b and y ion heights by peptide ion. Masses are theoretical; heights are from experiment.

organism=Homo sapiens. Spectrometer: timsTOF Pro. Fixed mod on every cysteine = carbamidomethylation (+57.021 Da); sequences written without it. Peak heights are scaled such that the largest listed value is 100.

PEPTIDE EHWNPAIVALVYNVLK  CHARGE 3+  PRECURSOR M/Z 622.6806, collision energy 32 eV
moz 473.3082, int 76, ion y4
moz 474.2403, int 100, ion b8²⁺
moz 567.2310, int 52, ion b4
moz 636.3715, int 60, ion y5
moz 735.3209, int 83, ion b6
moz 735.4399, int 32, ion y6
moz 848.5240, int 35, ion y7
moz 919.5612, int 96, ion y8

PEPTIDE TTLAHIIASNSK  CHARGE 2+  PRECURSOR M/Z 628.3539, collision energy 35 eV
moz 348.1877, int 49, ion y3
moz 435.2198, int 53, ion y4
moz 506.2569, int 45, ion y5
moz 524.2827, int 39, ion b5
moz 619.3409, int 100, ion y6
moz 637.3668, int 58, ion b6
moz 732.4250, int 30, ion y7
moz 750.4509, int 34, ion b7
moz 821.4880, int 37, ion b8
moz 869.4839, int 79, ion y8
moz 908.5200, int 11, ion b9
moz 940.5211, int 21, ion y9
moz 1053.6051, int 50, ion y10

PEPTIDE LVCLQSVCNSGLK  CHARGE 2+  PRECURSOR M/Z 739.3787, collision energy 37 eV
moz 213.1598, int 79, ion b2
moz 260.1969, int 77, ion y2
moz 317.2183, int 88, ion y3
moz 373.1904, int 58, ion b3
moz 404.2504, int 76, ion y4
moz 486.2745, int 55, ion b4
moz 518.2933, int 61, ion y5
moz 678.3239, int 86, ion y6
moz 701.3651, int 74, ion b6
moz 777.3923, int 33, ion y7
moz 864.4244, int 100, ion y8
moz 960.4641, int 63, ion b8
moz 992.4830, int 79, ion y9
moz 1105.5670, int 60, ion y10
moz 1265.5977, int 79, ion y11

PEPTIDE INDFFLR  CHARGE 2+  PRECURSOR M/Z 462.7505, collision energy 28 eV
moz 435.2714, int 30, ion y3
moz 490.2296, int 30, ion b4
moz 582.3398, int 53, ion y4
moz 697.3668, int 65, ion y5
moz 811.4097, int 100, ion y6

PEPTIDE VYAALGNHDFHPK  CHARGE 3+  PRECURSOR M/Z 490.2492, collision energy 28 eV
moz 244.1656, int 32, ion y2
moz 381.2245, int 70, ion y3
moz 390.6930, int 47, ion y6²⁺
moz 528.2929, int 27, ion y4
moz 532.7672, int 67, ion y9²⁺
moz 568.2858, int 61, ion y10²⁺
moz 575.3188, int 31, ion b6
moz 603.8044, int 100, ion y11²⁺
moz 643.3198, int 29, ion y5
moz 685.3360, int 41, ion y12²⁺
moz 780.3787, int 47, ion y6
moz 951.4431, int 28, ion y8
moz 1135.5643, int 21, ion y10

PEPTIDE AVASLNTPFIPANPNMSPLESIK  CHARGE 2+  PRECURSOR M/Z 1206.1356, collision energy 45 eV
moz 442.2660, int 22, ion b5
moz 556.3090, int 51, ion b6
moz 657.3566, int 62, ion b7
moz 686.4083, int 33, ion y6
moz 754.4094, int 35, ion b8
moz 773.4404, int 37, ion y7
moz 901.4778, int 36, ion b9
moz 904.4808, int 26, ion y8
moz 1014.5618, int 100, ion b10
moz 1111.6146, int 27, ion b11
moz 1115.5765, int 16, ion y10
moz 1182.6517, int 27, ion b12
moz 1229.6195, int 32, ion y11
moz 1296.6947, int 24, ion b13
moz 1397.7094, int 71, ion y13

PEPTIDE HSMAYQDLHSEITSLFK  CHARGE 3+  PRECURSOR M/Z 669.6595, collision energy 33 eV
moz 294.1812, int 9, ion y2
moz 356.1387, int 39, ion b3
moz 407.2653, int 32, ion y3
moz 417.1660, int 56, ion b7²⁺
moz 427.1758, int 54, ion b4
moz 494.2973, int 40, ion y4
moz 531.2849, int 56, ion y9²⁺
moz 542.2375, int 40, ion b9²⁺
moz 585.7535, int 43, ion b10²⁺
moz 587.8270, int 35, ion y10²⁺
moz 590.2391, int 17, ion b5
moz 595.3450, int 72, ion y5
moz 645.3405, int 61, ion y11²⁺
moz 650.2748, int 65, ion b11²⁺
moz 706.8168, int 49, ion b12²⁺
moz 708.4291, int 37, ion y6
moz 709.3698, int 35, ion y12²⁺
moz 718.2977, int 14, ion b6
moz 757.3406, int 70, ion b13²⁺
moz 790.9014, int 56, ion y13²⁺
moz 800.8566, int 44, ion b14²⁺
moz 826.4199, int 83, ion y14²⁺
moz 833.3246, int 74, ion b7
moz 837.4716, int 21, ion y7
moz 857.3987, int 32, ion b15²⁺
moz 891.9402, int 20, ion y15²⁺
moz 924.5037, int 100, ion y8
moz 930.9329, int 46, ion b16²⁺
moz 935.4562, int 61, ion y16²⁺
moz 946.4088, int 23, ion b8
moz 1061.5626, int 75, ion y9
moz 1174.6466, int 19, ion y10
moz 1289.6736, int 23, ion y11
moz 1412.6263, int 15, ion b12
moz 1600.7061, int 19, ion b14

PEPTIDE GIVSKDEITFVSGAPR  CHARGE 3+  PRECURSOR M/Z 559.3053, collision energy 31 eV
moz 270.1812, int 51, ion b3
moz 343.2088, int 36, ion y3
moz 400.2303, int 48, ion y4
moz 487.2623, int 42, ion y5
moz 586.3307, int 100, ion y6
moz 600.3351, int 44, ion b6
moz 660.3513, int 29, ion y12²⁺
moz 703.8674, int 33, ion y13²⁺
moz 729.3777, int 33, ion b7
moz 733.3992, int 40, ion y7
moz 753.4016, int 65, ion y14²⁺
moz 834.4468, int 24, ion y8
moz 842.4618, int 36, ion b8
moz 943.5095, int 35, ion b9
moz 947.5309, int 32, ion y9
moz 1076.5735, int 9, ion y10
moz 1090.5779, int 24, ion b10
moz 1191.6005, int 50, ion y11

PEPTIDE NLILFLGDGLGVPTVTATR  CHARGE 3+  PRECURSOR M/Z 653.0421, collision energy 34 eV
moz 341.2183, int 44, ion b3
moz 547.3198, int 58, ion y5
moz 601.3708, int 64, ion b5
moz 745.4203, int 53, ion y7
moz 844.4887, int 34, ion y8
moz 886.5033, int 100, ion b8
moz 901.5101, int 49, ion y9

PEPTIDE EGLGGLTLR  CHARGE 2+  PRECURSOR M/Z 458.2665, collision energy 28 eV
moz 288.2030, int 23, ion y2
moz 389.2507, int 100, ion y3
moz 414.1983, int 74, ion b5
moz 502.3347, int 79, ion y4
moz 559.3562, int 79, ion y5
moz 616.3777, int 52, ion y6